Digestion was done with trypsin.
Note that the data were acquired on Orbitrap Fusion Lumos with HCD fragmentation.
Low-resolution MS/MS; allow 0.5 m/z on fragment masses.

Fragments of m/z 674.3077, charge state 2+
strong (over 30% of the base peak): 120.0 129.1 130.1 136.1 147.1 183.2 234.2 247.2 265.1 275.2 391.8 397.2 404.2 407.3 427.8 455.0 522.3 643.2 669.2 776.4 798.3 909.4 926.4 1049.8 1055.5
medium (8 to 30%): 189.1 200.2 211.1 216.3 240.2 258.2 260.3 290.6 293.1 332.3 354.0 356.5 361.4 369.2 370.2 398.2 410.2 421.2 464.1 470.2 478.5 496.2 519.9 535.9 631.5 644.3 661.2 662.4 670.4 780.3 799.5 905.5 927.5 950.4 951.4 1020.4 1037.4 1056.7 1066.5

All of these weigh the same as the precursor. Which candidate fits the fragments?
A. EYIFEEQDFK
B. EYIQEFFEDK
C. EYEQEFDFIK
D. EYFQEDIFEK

C, peptide EYEQEFDFIK.

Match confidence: secure, 99%
Matched peaks:
a2	265.1
imm(Y)	136.1
y5	669.2
y6	798.3
y1	147.1
y8	1055.5
y7	926.4
y4	522.3
y3	407.3
b2-H2O	275.2
y1-H2O	129.1
imm(F)	120.0
y6 13C	799.5
y2	260.3
y8 13C	1056.7
b2	293.1
y7 13C	927.5
y5 13C	670.4
b5-H2O	661.2